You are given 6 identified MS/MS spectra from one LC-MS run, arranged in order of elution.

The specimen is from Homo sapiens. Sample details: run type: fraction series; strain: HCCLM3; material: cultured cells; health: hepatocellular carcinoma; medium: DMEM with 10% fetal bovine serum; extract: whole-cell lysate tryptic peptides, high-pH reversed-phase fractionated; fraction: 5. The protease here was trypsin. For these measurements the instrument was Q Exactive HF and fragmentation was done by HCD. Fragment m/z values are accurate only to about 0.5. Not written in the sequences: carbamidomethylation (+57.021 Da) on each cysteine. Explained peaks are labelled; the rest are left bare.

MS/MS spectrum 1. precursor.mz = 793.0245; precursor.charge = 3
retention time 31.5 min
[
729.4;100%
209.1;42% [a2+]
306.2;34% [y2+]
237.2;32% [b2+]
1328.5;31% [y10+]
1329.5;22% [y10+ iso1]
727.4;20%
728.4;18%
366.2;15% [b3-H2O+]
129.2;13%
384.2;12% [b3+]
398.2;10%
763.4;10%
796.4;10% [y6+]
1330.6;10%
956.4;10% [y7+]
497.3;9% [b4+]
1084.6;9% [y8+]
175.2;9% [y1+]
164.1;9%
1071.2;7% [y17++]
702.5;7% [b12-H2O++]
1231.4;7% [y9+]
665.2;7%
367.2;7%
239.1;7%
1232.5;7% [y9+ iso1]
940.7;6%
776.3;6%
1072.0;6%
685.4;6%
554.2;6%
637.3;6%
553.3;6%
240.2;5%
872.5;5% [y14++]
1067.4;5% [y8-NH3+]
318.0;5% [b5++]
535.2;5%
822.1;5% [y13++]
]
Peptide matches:
  HVFIHTGEKPFQCSQCDMR (confidence 99%)
Monoisotopic mass: 2376.0562 Da | Error: -1.9 ppm | Cleavages seen: 12 of 18

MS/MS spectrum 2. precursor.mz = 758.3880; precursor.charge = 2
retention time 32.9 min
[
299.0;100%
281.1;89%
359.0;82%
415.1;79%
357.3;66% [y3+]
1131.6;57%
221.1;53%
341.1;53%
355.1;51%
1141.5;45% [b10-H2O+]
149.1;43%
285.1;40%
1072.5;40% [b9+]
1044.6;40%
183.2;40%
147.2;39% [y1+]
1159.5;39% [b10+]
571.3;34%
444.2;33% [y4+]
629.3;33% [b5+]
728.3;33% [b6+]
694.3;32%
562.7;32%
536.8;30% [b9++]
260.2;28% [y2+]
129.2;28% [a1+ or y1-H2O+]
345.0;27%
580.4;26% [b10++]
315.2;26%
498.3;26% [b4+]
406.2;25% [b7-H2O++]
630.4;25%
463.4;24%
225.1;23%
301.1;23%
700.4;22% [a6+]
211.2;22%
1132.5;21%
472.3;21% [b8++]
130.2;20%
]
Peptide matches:
  RGFHMVTNESPLK (confidence 99%)
Monoisotopic mass: 1514.7664 Da | Error: -3.3 ppm | Cleavages seen: 8 of 12

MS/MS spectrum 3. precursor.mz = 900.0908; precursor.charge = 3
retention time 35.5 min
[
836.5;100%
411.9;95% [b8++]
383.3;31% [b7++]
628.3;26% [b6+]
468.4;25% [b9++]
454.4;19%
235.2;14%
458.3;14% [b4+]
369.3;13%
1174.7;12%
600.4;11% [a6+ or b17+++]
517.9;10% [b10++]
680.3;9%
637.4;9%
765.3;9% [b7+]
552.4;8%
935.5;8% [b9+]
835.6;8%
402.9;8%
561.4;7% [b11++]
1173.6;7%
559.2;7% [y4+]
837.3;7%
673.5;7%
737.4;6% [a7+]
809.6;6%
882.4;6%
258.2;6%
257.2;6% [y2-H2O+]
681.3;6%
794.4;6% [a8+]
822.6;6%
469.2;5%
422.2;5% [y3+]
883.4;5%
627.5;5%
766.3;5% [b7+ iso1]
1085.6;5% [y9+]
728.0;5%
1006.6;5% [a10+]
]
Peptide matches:
  RGEDGLHGIVSCTACGQQVNHFQK (confidence 99%)
Monoisotopic mass: 2697.2500 Da | Error: +0.2 ppm | Cleavages seen: 10 of 23

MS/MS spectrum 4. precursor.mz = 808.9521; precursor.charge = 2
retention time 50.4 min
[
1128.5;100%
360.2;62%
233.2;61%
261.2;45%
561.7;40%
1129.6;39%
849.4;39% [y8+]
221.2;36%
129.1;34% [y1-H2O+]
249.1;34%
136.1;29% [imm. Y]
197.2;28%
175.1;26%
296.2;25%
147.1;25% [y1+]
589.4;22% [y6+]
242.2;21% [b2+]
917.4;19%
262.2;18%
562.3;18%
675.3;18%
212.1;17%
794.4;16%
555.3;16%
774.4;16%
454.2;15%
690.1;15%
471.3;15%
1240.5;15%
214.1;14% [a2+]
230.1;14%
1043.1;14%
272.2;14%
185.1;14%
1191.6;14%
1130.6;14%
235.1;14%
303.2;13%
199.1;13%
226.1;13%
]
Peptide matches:
  KIQLGIDPYNAGSLK (confidence 90%)
Monoisotopic mass: 1615.8934 Da | Error: -2.3 ppm | Cleavages seen: 4 of 14

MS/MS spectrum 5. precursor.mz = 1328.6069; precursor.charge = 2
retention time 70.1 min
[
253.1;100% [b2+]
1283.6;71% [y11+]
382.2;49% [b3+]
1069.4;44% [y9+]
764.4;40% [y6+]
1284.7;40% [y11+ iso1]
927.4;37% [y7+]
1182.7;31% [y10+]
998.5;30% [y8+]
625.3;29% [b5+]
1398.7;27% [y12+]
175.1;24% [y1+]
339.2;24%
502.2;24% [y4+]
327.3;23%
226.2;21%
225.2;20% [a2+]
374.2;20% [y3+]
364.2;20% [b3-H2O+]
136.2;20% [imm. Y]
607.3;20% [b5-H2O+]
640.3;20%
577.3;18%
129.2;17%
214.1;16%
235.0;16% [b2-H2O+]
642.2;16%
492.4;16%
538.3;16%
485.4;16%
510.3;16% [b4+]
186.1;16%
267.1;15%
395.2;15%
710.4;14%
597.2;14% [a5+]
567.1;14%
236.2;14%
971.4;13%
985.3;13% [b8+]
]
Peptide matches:
  DHEKDQMTCLDTLAAYYVQQAR (confidence 99%)
Monoisotopic mass: 2655.2057 Da | Error: -2.4 ppm | Cleavages seen: 15 of 21

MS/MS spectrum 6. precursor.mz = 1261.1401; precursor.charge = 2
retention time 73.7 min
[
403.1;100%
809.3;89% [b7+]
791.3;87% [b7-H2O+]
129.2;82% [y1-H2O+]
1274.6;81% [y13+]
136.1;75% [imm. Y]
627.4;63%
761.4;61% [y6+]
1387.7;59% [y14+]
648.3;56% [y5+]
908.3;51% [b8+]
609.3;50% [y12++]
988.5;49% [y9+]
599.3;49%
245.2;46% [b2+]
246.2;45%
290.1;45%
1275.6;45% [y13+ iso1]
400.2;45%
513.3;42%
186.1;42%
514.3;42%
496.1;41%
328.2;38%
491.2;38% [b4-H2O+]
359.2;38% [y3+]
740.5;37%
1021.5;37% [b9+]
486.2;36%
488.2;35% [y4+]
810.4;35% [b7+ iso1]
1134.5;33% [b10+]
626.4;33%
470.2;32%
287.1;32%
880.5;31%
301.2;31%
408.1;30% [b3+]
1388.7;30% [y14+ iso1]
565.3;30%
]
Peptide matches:
  EDYTGKDVLILGGGDGGILCEIVK (confidence 99%)
Monoisotopic mass: 2520.2782 Da | Error: -5.0 ppm | Cleavages seen: 13 of 23